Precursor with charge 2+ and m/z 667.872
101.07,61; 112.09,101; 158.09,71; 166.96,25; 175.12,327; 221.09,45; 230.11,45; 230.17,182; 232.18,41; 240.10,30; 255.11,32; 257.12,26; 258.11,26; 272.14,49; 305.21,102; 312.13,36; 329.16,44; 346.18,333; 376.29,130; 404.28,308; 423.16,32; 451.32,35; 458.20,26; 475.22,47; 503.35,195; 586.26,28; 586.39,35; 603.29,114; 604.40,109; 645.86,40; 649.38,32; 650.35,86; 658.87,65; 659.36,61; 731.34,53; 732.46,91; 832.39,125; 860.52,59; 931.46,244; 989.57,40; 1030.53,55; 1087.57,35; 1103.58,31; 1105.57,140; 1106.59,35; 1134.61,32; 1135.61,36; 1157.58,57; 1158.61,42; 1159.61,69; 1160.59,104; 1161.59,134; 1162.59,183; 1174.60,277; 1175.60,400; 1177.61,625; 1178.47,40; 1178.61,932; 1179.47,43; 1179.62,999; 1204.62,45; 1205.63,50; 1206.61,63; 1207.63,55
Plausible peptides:
#1 [TMTpro]-VVTQQEGNR, 99%
Calculated mass: 1333.7275 Da
Share of listed intensity explained: 35%
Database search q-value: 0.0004
Precursor neutral mass: 1333.729 Da
Assigned peaks:
mz,ion
175.12,y1
346.18,y3
475.22,y4
603.29,y5
731.34,y6
832.39,y7
931.46,y8
404.28,b1
503.35,b2
604.40,b3
732.46,b4
860.52,b5
989.57,b6
158.09,y1-NH3
272.14,y2-NH3
329.16,y3-NH3
458.20,y4-NH3
586.26,y5-NH3
586.39,b3-H2O
376.29,a1
658.87,precursor-H2O++
659.36,precursor-NH3++
101.07,immonium Q
112.09,immonium R-NH3
305.21,intact tag

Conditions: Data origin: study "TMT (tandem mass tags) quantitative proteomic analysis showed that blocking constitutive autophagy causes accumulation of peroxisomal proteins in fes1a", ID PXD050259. The sample analysed here came from Arabidopsis thaliana. Conditions of this sample: material: seedlings; medium: MS solid medium. Proteolytic enzyme: trypsin. Acquired on Q Exactive HF with HCD.